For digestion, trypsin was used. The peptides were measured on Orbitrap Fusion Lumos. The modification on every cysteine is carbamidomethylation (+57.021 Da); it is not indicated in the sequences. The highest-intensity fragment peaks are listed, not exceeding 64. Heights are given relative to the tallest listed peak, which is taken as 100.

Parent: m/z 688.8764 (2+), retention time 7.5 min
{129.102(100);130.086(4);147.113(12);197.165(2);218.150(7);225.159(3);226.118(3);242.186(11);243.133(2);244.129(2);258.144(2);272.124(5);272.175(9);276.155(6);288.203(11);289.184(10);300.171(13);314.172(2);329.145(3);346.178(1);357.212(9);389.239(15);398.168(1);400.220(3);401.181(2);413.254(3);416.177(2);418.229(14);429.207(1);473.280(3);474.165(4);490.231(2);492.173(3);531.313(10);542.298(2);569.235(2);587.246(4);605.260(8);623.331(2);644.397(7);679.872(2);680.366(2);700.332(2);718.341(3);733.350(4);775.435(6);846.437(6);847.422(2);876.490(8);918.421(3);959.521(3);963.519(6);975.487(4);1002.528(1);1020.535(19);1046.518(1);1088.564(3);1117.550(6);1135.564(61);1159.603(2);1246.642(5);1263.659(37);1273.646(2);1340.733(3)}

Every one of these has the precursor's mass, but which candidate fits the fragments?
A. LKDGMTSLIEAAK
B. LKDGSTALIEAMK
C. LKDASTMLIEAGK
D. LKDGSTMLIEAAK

Option: D; peptide: LKDGSTMLIEAAK. A count of matched b and y ions gives 17 for A, 9 for B, 6 for C and 19 for D.

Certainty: almost certain, 99%
Peaks accounted for: 129.10 = y1-H2O; 130.09 = y1-NH3; 147.11 = y1; 218.15 = y2; 225.16 = b2-NH3; 242.19 = b2; 243.13 = int(IE); 244.13 = int(KD); 272.12 = int(EAA); 289.18 = y3; 314.17 = int(IEA); 346.18 = int(TML); 357.21 = b3; 400.22 = y4-H2O; 418.23 = y4; 531.31 = y5; 623.33 = y12-H2O^2+; 644.40 = y6; 679.87 = precursor-H2O^2+; 680.37 = precursor-NH3^2+; 733.35 = b7; 775.44 = y7; 846.44 = b8; 876.49 = y8; 959.52 = b9; 963.52 = y9; 1002.53 = y10-H2O; 1020.54 = y10; 1088.56 = b10; 1117.55 = y11-H2O; 1135.56 = y11; 1159.60 = b11; 1246.64 = y12-NH3; 1263.66 = y12